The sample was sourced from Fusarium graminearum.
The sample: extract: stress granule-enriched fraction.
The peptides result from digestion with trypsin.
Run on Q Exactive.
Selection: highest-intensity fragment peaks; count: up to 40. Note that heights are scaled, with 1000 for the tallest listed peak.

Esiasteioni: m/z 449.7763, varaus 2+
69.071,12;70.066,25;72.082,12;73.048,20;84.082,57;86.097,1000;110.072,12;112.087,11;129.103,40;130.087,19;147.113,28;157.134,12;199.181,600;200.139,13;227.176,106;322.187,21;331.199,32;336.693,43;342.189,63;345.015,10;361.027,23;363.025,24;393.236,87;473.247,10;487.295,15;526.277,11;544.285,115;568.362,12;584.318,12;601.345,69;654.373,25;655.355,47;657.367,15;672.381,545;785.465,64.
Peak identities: y1 +K 147.113 | y3 +PS 331.199 | y4 +R 487.295 | y5 +N 601.345 | y6 +A 672.381 | y6 2+ 336.693 | y7 +I 785.465 | y7 2+ 393.236 | b2 +LI 227.176 | b5 +ANR 568.362 | y1-H2O 129.103 | y1-NH3 130.087 | y5-NH3 584.318 | y6-H2O 654.373 | y6-NH3 655.355 | a2 199.181 | int ANR 342.189 | P immonium 70.066 | K-NH3 immonium 84.082 | L/I immonium 86.097 | R-NH3 immonium 112.087
Hits:
1. LIANRPSK 0.99
Molecular formula: C39H71N13O11
Monoisotopic mass: 897.5396 Da
Mass error: -1.7 ppm
Backbone bonds with an ion: 6 of 7
Source protein: Methylenetetrahydrofolate dehydrogenase [NAD(+)] (FUG_LOCUS431792, A0A4E9EFZ1)
Position in protein: 375-382
Protein's organism: Gibberella zeae
Order taken from the database: P6-S7